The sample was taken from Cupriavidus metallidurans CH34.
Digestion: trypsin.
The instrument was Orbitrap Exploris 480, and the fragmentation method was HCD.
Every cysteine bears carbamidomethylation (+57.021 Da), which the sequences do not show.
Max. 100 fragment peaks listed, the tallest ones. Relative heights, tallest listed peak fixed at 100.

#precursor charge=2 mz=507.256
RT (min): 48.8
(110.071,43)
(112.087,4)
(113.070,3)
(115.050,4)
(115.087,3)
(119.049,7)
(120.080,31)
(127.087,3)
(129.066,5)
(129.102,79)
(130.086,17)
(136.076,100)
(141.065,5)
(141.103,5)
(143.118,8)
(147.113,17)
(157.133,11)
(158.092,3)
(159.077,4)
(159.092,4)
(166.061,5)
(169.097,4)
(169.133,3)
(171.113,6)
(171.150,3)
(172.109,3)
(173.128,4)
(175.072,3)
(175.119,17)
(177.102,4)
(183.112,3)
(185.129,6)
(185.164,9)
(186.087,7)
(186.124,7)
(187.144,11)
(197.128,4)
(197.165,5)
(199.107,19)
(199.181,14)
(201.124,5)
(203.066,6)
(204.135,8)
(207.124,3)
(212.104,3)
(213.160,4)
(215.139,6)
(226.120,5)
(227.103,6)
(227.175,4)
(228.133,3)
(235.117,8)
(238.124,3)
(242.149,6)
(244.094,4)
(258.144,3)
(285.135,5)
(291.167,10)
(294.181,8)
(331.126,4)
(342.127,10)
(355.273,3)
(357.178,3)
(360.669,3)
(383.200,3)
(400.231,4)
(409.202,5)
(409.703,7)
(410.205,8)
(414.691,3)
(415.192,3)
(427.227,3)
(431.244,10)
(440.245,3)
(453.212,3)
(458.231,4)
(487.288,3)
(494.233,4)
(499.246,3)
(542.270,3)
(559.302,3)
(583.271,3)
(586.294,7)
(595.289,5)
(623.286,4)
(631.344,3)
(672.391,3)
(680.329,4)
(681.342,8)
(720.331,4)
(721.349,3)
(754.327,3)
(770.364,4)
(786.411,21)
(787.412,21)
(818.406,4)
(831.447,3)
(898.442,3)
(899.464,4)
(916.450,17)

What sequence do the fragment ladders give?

The precursor is at m/z 507.256, its charge is 2+, and its neutral mass is 1012.497 Da.

y series | from C-terminus | start H2O + H+ (19.018):
y1 147.113: +128.095 = K
y2 294.181: +147.068 = F
y3 431.244: +137.063 = H
y4 559.302: +128.058 = Q
y5 672.391: +113.089 = L/I
y6 787.412: +115.021 = D
y7 916.450: +129.038 = E
From the final y ion to the full peptide (MH+): 97.05 = P

Series: b; read from: N-terminus; start: a proton (1.007):
b2 227.103: +226.096 = a gap that fits E + P (order open)
b3 342.127: +115.024 = D
b5 583.271: +241.144 = a gap that fits L/I + Q (order open)
b6 720.331: +137.060 = H
From the last b ion to the whole peptide (MH+ - H2O): 275.16 = a gap that fits F + K (order open)

Calculated mass 1012.498 Da; matched peptide PEDLQHFK. The mass differences alone cannot distinguish L from I.

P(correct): 0.99
Interpreted peaks: 110.071 [imm. H] | 120.080 [imm. F] | 129.102 [y1-H2O] | 130.086 [y1-NH3] | 147.113 [y1] | 199.107 [a2] | 227.103 [b2] | 294.181 [y2] | 342.127 [b3] | 357.178 [int DLQ] | 360.669 [b6++] | 431.244 [y3] | 494.233 [int DLQH] | 542.270 [y4-NH3] | 559.302 [y4] | 583.271 [b5] | 672.391 [y5] | 720.331 [b6] | 787.412 [y6] | 898.442 [y7-H2O] | 916.450 [y7]